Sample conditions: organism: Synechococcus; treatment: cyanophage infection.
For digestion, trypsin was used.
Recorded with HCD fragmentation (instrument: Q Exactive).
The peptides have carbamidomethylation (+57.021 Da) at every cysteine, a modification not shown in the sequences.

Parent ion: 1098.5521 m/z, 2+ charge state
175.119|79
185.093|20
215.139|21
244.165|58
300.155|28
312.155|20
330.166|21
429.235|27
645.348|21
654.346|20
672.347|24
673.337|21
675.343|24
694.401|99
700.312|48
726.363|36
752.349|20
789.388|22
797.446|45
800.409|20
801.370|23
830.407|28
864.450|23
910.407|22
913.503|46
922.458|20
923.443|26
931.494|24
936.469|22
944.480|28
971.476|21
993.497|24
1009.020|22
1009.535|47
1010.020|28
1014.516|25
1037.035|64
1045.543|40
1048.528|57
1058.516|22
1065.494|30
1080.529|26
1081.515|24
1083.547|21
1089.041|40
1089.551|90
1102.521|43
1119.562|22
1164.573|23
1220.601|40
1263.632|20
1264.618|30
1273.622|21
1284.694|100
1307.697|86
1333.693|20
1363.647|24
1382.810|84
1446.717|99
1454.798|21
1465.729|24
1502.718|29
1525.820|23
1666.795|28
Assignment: FQQLVEAGAGGELSDYSLRR
Assignment confidence: 90%
Alternative assignments: nothing close
Elemental formula: C95H150N28O32 | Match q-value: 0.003 | Neutral mass: 2195.090 Da | Residues the ladder does not order: F1-E6, A7-A9, L13-D15, Y16-R19
Labelled peaks: y1 175.119, y5 694.401, y8 1009.535, y14^2+ 726.363, b9 944.480, b11 1058.516, b15 1502.718, y13-NH3 1363.647, p-H2O^2+ 1089.551, int(VEA) 300.155, int(ELS-H2O) 312.155, int(ELS) 330.166